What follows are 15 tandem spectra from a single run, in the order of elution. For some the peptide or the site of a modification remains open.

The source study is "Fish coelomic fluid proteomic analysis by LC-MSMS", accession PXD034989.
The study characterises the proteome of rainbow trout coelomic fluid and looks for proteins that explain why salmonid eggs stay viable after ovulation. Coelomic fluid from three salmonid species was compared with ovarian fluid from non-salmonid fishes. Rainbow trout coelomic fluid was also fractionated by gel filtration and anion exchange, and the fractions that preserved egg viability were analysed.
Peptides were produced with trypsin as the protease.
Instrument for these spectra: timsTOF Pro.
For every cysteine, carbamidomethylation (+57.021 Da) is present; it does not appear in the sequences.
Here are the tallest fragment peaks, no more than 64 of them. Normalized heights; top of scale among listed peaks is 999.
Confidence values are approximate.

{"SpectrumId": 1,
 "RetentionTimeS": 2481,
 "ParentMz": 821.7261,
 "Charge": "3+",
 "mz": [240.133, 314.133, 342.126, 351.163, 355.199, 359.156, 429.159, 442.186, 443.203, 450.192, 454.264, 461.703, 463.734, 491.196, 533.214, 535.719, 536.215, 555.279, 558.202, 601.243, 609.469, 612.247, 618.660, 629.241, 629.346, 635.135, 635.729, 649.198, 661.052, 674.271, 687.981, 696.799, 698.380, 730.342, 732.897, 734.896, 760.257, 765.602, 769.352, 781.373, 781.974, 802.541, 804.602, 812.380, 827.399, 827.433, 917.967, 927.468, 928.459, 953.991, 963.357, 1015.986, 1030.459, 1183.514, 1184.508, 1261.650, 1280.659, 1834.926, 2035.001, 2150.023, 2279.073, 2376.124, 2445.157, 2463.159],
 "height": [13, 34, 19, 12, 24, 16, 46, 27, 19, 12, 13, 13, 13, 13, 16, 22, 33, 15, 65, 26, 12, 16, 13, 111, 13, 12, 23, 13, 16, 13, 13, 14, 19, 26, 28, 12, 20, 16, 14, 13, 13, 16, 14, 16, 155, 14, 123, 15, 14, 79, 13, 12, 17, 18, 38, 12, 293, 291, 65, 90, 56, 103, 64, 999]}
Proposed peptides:
1) SPEDEAPTGDAIPEKVPENTNPR (prob. 99%)
Chemical formula: C103H163N29O41; Precursor error: +0.1 ppm; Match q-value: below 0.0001
Annotation:
| m/z | ion |
|---|---|
| 314.133 | b3 |
| 342.126 | internal PED |
| 355.199 | internal PEK |
| 429.159 | b4 |
| 454.264 | internal PEKV |
| 463.734 | y8²⁺ |
| 555.279 | internal PTGDAI |
| 558.202 | b5 |
| 601.243 | a6 |
| 629.241 | b6 |
| 730.342 | y6 |
| 732.897 | y13²⁺ |
| 769.352 | b15²⁺ |
| 827.399 | y7 |
| 917.967 | y17²⁺ |
| 1183.514 | b12 |
| 1280.659 | y11 |
| 1834.926 | y17 |
| 2035.001 | y19 |
| 2150.023 | y20 |
| 2279.073 | y21 |
| 2376.124 | y22 |
| 2463.159 | precursor |

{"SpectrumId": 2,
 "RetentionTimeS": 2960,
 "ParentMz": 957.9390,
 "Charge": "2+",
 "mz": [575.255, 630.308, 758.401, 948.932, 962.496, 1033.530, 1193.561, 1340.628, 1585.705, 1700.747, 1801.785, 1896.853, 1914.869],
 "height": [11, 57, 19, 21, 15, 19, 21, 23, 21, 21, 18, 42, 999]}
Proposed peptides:
1) ITDNMFCAGFKPEEQK (prob. 99%)
Chemical formula: C83H127N21O27S2; Precursor error: -0.9 ppm; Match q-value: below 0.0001
Annotation:
| m/z | ion |
|---|---|
| 575.255 | b5 |
| 630.308 | y5 |
| 758.401 | y6 |
| 948.932 | precursor-H2O²⁺ |
| 962.496 | y8 |
| 1033.530 | y9 |
| 1193.561 | y10 |
| 1340.628 | y11 |
| 1585.705 | y13 |
| 1700.747 | y14 |
| 1801.785 | y15 |
| 1914.869 | precursor |

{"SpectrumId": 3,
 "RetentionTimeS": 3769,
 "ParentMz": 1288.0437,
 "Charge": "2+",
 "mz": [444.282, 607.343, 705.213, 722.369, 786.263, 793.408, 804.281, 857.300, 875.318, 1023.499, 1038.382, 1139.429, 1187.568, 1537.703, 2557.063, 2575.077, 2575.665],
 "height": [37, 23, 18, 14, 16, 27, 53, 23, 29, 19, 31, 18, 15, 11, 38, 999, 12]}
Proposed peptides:
1) GCNEEDVAYTSYYTEADYPVTK (prob. 90%)
Chemical formula: C112H159N25O43S; Precursor error: -0.6 ppm; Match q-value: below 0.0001
Annotation:
| m/z | ion |
|---|---|
| 444.282 | y4 |
| 607.343 | y5 |
| 705.213 | b6 |
| 722.369 | y6 |
| 786.263 | b7-H2O |
| 793.408 | y7 |
| 804.281 | b7 |
| 857.300 | b8-H2O |
| 875.318 | b8 |
| 1023.499 | y9 |
| 1038.382 | b9 |
| 1139.429 | b10 |
| 1537.703 | y13 |
| 2575.077 | precursor |

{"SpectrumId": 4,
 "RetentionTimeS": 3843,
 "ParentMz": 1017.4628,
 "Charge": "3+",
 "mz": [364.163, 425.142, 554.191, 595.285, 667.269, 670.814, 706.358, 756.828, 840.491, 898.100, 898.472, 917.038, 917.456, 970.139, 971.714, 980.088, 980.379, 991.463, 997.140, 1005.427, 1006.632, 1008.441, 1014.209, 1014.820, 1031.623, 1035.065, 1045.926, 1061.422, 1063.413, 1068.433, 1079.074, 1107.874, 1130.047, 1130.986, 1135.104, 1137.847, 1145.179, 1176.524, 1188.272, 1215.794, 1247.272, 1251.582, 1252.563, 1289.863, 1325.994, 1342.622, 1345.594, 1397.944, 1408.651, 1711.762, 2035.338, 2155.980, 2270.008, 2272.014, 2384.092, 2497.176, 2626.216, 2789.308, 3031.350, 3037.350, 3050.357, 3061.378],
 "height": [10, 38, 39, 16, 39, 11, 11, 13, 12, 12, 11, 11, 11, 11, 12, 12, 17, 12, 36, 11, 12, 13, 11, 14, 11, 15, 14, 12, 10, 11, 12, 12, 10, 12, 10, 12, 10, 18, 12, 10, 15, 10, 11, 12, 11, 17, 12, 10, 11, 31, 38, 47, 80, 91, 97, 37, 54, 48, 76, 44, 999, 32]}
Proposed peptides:
1) M(ox)NYELLDSTTRPTCTTNGWSQTLGCK (prob. 90%)
Chemical formula: C126H200N36O46S3; Precursor error: +2.8 ppm; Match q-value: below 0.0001
Annotation:
| m/z | ion |
|---|---|
| 364.163 | y3 |
| 425.142 | b3 |
| 554.191 | b4 |
| 667.269 | b5 |
| 670.814 | b11²⁺ |
| 706.358 | y6 |
| 756.828 | y13²⁺ |
| 1251.582 | y11 |
| 2155.980 | y19 |
| 2384.092 | y21 |
| 2497.176 | y22 |
| 2626.216 | y23 |
| 2789.308 | y24 |
| 3050.357 | precursor |

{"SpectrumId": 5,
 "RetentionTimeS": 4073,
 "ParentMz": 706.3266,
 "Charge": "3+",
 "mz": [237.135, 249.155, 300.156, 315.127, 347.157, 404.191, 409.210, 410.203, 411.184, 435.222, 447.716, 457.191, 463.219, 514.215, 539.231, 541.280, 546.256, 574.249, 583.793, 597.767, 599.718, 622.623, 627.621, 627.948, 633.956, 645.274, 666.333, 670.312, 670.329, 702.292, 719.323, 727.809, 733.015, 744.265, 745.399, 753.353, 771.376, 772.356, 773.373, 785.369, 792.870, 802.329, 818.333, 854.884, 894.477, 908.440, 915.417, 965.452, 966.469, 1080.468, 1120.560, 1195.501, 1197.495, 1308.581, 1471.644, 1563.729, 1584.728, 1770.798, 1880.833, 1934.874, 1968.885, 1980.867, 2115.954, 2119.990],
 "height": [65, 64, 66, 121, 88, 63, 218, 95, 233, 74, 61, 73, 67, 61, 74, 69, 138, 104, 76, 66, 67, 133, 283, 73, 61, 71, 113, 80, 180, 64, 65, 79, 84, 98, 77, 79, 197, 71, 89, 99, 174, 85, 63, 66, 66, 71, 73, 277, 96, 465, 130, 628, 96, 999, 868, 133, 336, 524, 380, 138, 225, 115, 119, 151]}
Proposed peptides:
1) FAQGELYIDDGHTFNFDK (prob. 99%)
Chemical formula: C97H133N23O31; Precursor error: +2.0 ppm; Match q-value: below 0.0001
Annotation:
| m/z | ion |
|---|---|
| 300.156 | internal GEL |
| 315.127 | internal QGE |
| 404.191 | b4 |
| 409.210 | y3 |
| 463.219 | internal GELY |
| 670.312 | y5 |
| 727.809 | y12-NH3²⁺ |
| 753.353 | y6-H2O |
| 771.376 | y6 |
| 792.870 | y13²⁺ |
| 854.884 | b15²⁺ |
| 908.440 | y7 |
| 965.452 | y8 |
| 1080.468 | y9 |
| 1195.501 | y10 |
| 1308.581 | y11 |
| 1471.644 | y12 |
| 1584.728 | y13 |
| 1770.798 | y15 |
| 1880.833 | y16-H2O |

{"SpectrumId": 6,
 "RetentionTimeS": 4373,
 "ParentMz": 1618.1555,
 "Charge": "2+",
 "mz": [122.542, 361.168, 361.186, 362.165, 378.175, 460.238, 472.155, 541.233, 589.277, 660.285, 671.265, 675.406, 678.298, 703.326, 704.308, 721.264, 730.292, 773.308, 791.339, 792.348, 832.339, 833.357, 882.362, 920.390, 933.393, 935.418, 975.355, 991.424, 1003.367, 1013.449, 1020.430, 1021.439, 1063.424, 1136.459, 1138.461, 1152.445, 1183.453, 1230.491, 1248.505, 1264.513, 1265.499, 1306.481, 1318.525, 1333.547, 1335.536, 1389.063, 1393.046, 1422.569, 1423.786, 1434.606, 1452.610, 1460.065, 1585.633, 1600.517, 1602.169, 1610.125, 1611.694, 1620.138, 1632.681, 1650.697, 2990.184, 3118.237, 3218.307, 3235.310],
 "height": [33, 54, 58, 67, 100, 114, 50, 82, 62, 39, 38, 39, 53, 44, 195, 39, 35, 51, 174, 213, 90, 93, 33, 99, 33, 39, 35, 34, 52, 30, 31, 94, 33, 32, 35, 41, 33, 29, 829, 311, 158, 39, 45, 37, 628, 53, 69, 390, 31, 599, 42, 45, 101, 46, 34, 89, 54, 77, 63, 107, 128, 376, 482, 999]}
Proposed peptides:
1) VYDYYQTSDEAVSEYSSPCAESDEVNEV (prob. 99%)
Chemical formula: C137H195N31O58S; Precursor error: -0.6 ppm; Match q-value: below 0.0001
Annotation:
| m/z | ion |
|---|---|
| 361.168 | y3 |
| 460.238 | y4 |
| 541.233 | b4 |
| 589.277 | y5 |
| 704.308 | y6 |
| 791.339 | y7 |
| 832.339 | b6 |
| 920.390 | y8 |
| 933.393 | b7 |
| 991.424 | y9 |
| 1020.430 | b8 |
| 1230.491 | y11-H2O |
| 1248.505 | y11 |
| 1264.513 | b10 |
| 1318.525 | b11-NH3 |
| 1335.536 | b11 |
| 1422.569 | y13 |
| 1434.606 | b12 |
| 1585.633 | y14 |
| 1632.681 | b14-H2O |
| 1650.697 | b14 |
| 3118.237 | b27 |
| 3235.310 | precursor |

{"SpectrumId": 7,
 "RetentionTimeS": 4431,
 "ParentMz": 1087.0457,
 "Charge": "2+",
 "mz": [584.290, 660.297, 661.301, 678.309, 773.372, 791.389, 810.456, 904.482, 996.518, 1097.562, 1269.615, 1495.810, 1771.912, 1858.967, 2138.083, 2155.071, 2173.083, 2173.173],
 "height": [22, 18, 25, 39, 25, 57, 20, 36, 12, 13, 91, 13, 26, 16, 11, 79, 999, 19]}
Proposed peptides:
1) EGQSYLLIGDTADLIQSGHR (prob. 90%)
Chemical formula: C93H149N27O33; Precursor error: -2.0 ppm; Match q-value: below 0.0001
Annotation:
| m/z | ion |
|---|---|
| 584.290 | y5 |
| 660.297 | b6-H2O |
| 678.309 | b6 |
| 773.372 | b7-H2O |
| 791.389 | b7 |
| 810.456 | y7 |
| 904.482 | b8 |
| 996.518 | y9 |
| 1097.562 | y10 |
| 1269.615 | y12 |
| 1495.810 | y14 |
| 1771.912 | y16 |
| 1858.967 | y17 |
| 2173.083 | precursor |

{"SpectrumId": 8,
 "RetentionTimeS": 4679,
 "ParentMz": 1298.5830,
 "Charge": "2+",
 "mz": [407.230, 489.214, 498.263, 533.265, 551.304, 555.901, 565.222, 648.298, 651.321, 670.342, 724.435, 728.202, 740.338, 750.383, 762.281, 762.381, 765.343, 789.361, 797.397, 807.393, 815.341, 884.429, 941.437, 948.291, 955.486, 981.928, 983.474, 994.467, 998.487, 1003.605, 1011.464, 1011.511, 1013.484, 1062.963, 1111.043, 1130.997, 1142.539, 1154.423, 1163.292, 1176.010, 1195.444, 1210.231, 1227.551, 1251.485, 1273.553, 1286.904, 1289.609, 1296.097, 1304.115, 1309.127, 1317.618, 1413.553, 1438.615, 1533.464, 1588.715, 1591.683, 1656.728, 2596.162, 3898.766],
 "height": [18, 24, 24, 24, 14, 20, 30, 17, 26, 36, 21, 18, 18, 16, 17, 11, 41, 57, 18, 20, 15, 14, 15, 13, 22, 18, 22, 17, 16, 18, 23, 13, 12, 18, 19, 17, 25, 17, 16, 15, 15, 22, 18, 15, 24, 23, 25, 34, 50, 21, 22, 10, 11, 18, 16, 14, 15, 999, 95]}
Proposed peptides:
1) FVSISDQYAPTDMGAESQIFM(ox)SR (prob. 60%)
2) none of these (prob. 40%)
Annotation:
| m/z | ion |
|---|---|
| 651.321 | y5-H2O |
| 797.397 | y6 |
| 884.429 | y7 |
| 994.467 | b9-NH3 |
| 1011.464 | b9 |
| 1013.484 | y8 |
| 1438.615 | b13-NH3 |
| 1656.728 | y15 |
| 2596.162 | precursor |

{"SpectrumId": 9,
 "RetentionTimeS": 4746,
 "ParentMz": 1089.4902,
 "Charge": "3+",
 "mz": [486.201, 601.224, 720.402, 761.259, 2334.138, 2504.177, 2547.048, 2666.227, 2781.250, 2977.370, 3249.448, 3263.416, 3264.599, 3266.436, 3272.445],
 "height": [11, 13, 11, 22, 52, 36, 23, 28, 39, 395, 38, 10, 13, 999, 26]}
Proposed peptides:
1) CEPVDCGDPDTSSDEALQLVDKDPSTLFR (prob. 60%)
2) none of these (prob. 40%)
Annotation:
| m/z | ion |
|---|---|
| 486.201 | b4 |
| 601.224 | b5 |
| 720.402 | y6 |
| 761.259 | b6 |
| 2334.138 | y21 |
| 2547.048 | b23 |
| 2666.227 | y24 |
| 2781.250 | y25 |
| 2977.370 | y27 |
| 3266.436 | precursor |

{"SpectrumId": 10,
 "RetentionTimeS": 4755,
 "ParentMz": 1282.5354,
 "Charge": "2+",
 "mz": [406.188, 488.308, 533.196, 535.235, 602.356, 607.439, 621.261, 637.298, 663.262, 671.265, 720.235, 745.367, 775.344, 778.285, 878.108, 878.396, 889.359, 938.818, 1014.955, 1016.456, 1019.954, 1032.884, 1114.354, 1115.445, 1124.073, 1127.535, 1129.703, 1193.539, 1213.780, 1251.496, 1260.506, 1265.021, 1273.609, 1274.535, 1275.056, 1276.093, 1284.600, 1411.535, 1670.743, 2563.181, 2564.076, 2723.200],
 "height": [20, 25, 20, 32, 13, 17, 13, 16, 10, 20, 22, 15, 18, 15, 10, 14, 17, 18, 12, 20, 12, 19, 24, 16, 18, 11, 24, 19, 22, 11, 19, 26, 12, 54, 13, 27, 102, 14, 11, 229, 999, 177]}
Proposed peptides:
1) GDMTMQNCQGVMGYLELTESDGK (prob. 60%)
2) none of these (prob. 40%)
Annotation:
| m/z | ion |
|---|---|
| 406.188 | y4 |
| 535.235 | y5 |
| 778.285 | b7 |
| 878.396 | y8 |
| 1014.955 | y18²⁺ |
| 2564.076 | precursor |

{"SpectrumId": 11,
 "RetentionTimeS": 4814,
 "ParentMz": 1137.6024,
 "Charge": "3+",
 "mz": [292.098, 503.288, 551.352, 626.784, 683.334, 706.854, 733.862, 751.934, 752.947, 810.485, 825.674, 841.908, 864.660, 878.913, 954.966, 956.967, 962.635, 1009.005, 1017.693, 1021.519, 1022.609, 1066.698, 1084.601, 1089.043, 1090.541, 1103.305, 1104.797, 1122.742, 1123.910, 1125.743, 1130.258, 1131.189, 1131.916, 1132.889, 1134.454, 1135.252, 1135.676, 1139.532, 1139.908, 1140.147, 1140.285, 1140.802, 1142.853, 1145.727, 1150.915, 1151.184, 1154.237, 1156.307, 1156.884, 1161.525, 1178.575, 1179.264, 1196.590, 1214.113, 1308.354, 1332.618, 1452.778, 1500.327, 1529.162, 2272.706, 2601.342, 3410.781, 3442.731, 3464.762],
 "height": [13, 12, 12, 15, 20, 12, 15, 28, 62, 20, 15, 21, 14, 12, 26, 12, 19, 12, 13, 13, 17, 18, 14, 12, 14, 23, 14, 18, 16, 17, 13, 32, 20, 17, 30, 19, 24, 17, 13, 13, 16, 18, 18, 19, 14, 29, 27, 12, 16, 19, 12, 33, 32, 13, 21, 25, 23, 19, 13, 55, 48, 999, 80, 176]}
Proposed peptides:
1) HYAHPIAM(ox)DSLLTSQGGLPGISGAPLPPIQTVR (prob. 60%)
2) none of these (prob. 40%)
Annotation:
| m/z | ion |
|---|---|
| 503.288 | y4 |
| 626.784 | b11²⁺ |
| 683.334 | b12²⁺ |
| 733.862 | b13²⁺ |
| 751.934 | y15²⁺ |
| 810.485 | y7 |
| 954.966 | b18²⁺ |
| 1131.916 | precursor-NH3³⁺ |
| 2601.342 | b26 |
| 3410.781 | precursor |

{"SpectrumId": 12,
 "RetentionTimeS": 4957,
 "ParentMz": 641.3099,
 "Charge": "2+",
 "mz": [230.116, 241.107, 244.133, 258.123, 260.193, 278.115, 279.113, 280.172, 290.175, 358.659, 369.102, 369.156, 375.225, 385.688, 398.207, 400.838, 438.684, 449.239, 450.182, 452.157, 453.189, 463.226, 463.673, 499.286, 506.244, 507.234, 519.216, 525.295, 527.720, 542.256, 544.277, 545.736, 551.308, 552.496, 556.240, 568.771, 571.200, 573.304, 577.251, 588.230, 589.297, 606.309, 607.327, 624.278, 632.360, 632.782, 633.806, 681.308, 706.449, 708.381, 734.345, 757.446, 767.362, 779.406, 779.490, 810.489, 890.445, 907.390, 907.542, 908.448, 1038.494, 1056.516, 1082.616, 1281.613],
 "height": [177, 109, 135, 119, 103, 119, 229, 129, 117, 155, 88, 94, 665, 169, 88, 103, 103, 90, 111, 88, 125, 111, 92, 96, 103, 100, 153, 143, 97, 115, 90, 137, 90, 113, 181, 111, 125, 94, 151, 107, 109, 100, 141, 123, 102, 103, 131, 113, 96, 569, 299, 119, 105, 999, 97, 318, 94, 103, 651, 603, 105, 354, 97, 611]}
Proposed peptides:
1) EPFEAWFDLK (prob. 99%)
Chemical formula: C63H84N12O17; Precursor error: -1.9 ppm; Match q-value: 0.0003
Annotation:
| m/z | ion |
|---|---|
| 260.193 | y2 |
| 375.225 | y3 |
| 556.240 | b5-H2O |
| 708.381 | y5 |
| 779.406 | y6 |
| 890.445 | y7-H2O |
| 907.390 | b7 |
| 908.448 | y7 |
| 1038.494 | y8-NH3 |
| 1281.613 | precursor |

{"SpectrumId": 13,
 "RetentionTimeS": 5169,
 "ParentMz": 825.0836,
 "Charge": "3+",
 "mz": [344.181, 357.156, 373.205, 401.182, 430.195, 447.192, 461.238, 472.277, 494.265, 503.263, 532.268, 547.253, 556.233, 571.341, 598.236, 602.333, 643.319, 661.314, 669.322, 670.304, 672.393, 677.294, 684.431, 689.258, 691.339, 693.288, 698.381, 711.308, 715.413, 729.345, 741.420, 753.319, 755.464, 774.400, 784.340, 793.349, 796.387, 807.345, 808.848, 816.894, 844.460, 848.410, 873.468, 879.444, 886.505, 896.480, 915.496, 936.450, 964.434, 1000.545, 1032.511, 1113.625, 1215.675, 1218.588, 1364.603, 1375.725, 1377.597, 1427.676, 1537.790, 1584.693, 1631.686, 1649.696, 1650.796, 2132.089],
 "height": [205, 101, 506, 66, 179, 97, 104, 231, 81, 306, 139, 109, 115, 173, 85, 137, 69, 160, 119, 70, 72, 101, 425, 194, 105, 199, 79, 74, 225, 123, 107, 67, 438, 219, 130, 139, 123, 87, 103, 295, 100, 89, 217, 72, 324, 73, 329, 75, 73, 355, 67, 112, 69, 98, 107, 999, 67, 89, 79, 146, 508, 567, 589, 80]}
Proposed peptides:
1) TIEIGM(ox)YTGYNTLNMALVVPEK (prob. 90%)
Chemical formula: C110H177N25O35S2; Precursor error: +0.4 ppm; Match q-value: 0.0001
Annotation:
| m/z | ion |
|---|---|
| 344.181 | b3 |
| 373.205 | y3 |
| 447.192 | internal EIGM(ox) |
| 472.277 | y4 |
| 571.341 | y5 |
| 643.319 | b6-H2O |
| 661.314 | b6 |
| 684.431 | y6 |
| 755.464 | y7 |
| 886.505 | y8 |
| 964.434 | b9-H2O |
| 1000.545 | y9 |
| 1113.625 | y10 |

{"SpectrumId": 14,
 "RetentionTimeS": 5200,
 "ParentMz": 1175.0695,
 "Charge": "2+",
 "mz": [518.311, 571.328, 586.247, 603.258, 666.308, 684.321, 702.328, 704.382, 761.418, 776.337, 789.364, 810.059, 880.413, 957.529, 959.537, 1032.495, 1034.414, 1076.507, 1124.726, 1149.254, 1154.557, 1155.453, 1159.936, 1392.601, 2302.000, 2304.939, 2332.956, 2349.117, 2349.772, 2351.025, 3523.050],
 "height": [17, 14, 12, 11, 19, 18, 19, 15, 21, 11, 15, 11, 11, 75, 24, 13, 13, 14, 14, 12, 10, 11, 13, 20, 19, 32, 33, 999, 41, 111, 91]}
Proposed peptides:
1) EGESVTVSCLSDGAPVGWMVLR (prob. 90%)
Chemical formula: C100H161N27O34S2; Precursor error: +4.4 ppm; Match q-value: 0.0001
Annotation:
| m/z | ion |
|---|---|
| 518.311 | y4 |
| 603.258 | b6 |
| 684.321 | b7-H2O |
| 702.328 | b7 |
| 704.382 | y5 |
| 761.418 | y6 |
| 789.364 | b8 |
| 957.529 | y8 |
| 1392.601 | b14 |
| 2349.117 | precursor |

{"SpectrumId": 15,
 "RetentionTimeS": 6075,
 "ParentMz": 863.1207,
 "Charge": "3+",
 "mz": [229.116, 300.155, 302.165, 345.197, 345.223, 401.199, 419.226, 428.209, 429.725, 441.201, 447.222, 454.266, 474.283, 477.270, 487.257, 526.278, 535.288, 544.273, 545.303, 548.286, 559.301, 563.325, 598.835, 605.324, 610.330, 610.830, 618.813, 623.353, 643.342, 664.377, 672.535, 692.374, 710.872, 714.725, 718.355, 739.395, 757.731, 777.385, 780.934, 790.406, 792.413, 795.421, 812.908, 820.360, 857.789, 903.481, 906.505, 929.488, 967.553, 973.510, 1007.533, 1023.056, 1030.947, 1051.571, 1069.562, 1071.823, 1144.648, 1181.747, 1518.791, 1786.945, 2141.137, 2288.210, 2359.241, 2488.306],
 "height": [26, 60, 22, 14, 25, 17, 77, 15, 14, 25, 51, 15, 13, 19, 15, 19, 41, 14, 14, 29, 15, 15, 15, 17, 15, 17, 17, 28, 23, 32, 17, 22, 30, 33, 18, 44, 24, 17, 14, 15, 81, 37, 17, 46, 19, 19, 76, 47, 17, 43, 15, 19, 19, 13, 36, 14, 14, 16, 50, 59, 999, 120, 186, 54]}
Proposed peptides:
1) VEAFPVSAPEHIAAVYIETFAVAR (prob. 99%)
Chemical formula: C121H183N29O34; Precursor error: -3.1 ppm; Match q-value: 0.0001
Annotation:
| m/z | ion |
|---|---|
| 229.116 | b2 |
| 300.155 | b3 |
| 345.223 | y3 |
| 419.226 | a4 |
| 447.222 | b4 |
| 526.278 | y9-H2O²⁺ |
| 535.288 | y9²⁺ |
| 544.273 | b5 |
| 563.325 | y5 |
| 643.342 | b6 |
| 664.377 | y6 |
| 780.934 | y14²⁺ |
| 906.505 | y8 |
| 929.488 | y17²⁺ |
| 1051.571 | y9-H2O |
| 1069.562 | y9 |
| 1518.791 | b15 |
| 1786.945 | y16 |
| 2141.137 | y20 |
| 2288.210 | y21 |
| 2359.241 | y22 |
| 2488.306 | y23 |